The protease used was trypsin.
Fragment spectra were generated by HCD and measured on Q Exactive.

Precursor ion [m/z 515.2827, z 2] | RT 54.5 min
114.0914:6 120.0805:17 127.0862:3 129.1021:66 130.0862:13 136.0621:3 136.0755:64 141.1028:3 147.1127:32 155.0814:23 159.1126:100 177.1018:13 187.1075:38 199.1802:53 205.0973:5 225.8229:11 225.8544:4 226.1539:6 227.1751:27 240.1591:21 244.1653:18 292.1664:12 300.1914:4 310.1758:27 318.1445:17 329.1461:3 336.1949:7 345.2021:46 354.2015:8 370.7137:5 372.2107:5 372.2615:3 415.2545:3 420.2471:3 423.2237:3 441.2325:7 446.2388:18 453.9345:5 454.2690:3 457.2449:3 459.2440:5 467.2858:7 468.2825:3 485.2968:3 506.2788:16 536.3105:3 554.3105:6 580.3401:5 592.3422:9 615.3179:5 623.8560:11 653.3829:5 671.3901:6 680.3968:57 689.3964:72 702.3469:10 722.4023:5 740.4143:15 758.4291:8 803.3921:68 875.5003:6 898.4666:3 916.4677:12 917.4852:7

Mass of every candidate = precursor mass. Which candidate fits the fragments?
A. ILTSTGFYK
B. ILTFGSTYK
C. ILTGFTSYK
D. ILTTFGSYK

Candidate A. Matched b and y ion counts: 9 for A, 6 for B, 6 for C and 6 for D.

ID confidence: very high
Peak labels: 120.0805 [immonium F] | 129.1021 [y1-H2O] | 130.0862 [y1-NH3] | 136.0755 [immonium Y] | 147.1127 [y1] | 199.1802 [a2] | 227.1751 [b2] | 292.1664 [y2-H2O] | 310.1758 [y2] | 415.2545 [b4] | 457.2449 [y3] | 506.2788 [precursor-H2O²⁺] | 615.3179 [y5] | 702.3469 [y6] | 803.3921 [y7] | 898.4666 [y8-H2O] | 916.4677 [y8]